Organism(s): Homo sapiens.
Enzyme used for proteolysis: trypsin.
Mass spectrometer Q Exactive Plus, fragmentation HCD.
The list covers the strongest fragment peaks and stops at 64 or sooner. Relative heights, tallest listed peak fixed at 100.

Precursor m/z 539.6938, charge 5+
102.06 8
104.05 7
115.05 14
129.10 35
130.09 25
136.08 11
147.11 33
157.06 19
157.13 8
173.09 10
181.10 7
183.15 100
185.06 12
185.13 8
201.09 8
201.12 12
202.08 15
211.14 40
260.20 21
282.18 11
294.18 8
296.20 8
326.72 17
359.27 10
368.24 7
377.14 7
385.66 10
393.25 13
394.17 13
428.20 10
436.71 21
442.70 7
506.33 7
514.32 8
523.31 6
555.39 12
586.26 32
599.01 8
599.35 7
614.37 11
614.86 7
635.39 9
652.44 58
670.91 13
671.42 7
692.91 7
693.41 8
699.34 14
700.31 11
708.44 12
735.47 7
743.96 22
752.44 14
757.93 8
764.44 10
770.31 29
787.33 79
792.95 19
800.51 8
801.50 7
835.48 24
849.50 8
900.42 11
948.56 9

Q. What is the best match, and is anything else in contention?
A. SNGREQDLPLAEAVRPKT[Phospho]PPVVIK 0.99

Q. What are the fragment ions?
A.
183.15  LP-CO internal
787.33  b7+
652.44  y6+
211.14  LP internal
129.10  y1-H2O+
147.11  y1+
770.31  b7-NH3+
130.09  y1-NH3+
743.96  y14-H3PO4++
260.20  y2+
792.95  y14++
326.72  y6++
202.08  b2+
393.25  PPVV internal
394.17  b7++
555.39  y5+
185.06  b2-NH3+
708.44  y13-H3PO4++
900.42  b8+
282.18  PLA internal
385.66  b7-NH3++
173.09  AE-CO internal
359.27  y3+
296.20  PVV internal
693.41  y12++ isotope
185.13  LA internal
157.13  LA-CO internal
800.51  y15-H3PO4++
102.06  imm. E
849.50  y15++
294.18  PPV internal
599.01  y16+++
201.09  AE internal
368.24  y7-H3PO4++
692.91  y12++
506.33  PPVVI internal
735.47  y7-H3PO4+

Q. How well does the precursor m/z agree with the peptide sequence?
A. The calculated m/z comes out at 539.6926, for an error of +2.2 ppm.